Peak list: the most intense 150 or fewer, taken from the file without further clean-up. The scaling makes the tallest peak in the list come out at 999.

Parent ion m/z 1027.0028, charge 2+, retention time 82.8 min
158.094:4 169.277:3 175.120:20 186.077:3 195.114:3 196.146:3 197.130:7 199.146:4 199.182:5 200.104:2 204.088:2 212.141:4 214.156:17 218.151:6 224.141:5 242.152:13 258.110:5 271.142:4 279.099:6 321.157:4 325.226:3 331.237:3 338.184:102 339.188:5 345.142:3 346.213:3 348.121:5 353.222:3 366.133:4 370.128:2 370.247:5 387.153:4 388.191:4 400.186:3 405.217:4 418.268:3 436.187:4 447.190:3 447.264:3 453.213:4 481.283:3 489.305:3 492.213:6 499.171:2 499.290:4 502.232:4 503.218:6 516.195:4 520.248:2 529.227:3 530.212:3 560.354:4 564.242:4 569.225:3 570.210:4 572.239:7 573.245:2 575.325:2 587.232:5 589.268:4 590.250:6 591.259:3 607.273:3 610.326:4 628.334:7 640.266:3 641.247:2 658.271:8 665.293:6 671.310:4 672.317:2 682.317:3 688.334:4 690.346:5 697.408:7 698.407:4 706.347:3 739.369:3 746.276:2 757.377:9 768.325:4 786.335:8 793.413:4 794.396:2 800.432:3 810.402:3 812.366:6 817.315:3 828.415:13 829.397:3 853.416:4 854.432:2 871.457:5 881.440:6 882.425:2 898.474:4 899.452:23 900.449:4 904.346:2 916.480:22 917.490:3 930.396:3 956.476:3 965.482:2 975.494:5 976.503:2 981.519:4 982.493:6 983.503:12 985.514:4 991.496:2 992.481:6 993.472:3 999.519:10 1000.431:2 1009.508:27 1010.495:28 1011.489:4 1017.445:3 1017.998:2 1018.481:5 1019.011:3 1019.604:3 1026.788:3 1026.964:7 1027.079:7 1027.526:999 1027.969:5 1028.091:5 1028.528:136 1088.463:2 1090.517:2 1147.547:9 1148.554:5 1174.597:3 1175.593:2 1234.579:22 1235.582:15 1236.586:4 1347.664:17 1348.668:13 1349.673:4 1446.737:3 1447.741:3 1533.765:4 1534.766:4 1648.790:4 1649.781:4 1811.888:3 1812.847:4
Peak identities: 214.156: a2, 218.151: y2, 224.141: b2-H2O, 242.152: b2, 331.237: y3, 348.121: int YDS-H2O, 366.133: int YDS, 388.191: b3-NH3, 405.217: b3, 418.268: y4, 489.305: y5, 502.232: b4-H2O, 503.218: b4-NH3, 520.248: b4, 589.268: b5-H2O, 590.250: b5-NH3, 591.259: b5-NH3 13C, 607.273: b5, 688.334: b6-H2O, 697.408: y7, 698.407: y7 13C, 706.347: b6, 975.494: y9, 976.503: y9 13C, 1017.998: precursor-H2O²⁺, 1018.481: precursor-NH3²⁺, 1090.517: y10, 1147.547: y11, 1148.554: y11 13C, 1234.579: y12, 1235.582: y12 13C, 1236.586: y12 13C2, 1347.664: y13, 1348.668: y13 13C, 1349.673: y13 13C2, 1446.737: y14, 1447.741: y14 13C, 1533.765: y15, 1534.766: y15 13C, 1648.790: y16, 1649.781: y16 13C
Leading candidate: QLYDSVISGDYDHAASIAK (confidence 99%)
Mods: none; Formula: C90H137N23O32; Calculated mass: 2051.9800 Da; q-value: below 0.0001; Organism: Bombyx mori; Observed mass: 2051.991 Da; Residues whose order the peaks leave open: Q1-L2, Y11-D12, H13-A14, A18-K19

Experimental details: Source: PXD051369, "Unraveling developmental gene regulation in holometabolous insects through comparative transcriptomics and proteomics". The material is from Bombyx mori. Conditions of this sample: material: whole animal; time: egg, freshly laid (white); stage: egg. Protease: trypsin. MS/MS on Orbitrap Exploris 480, fragmentation by HCD.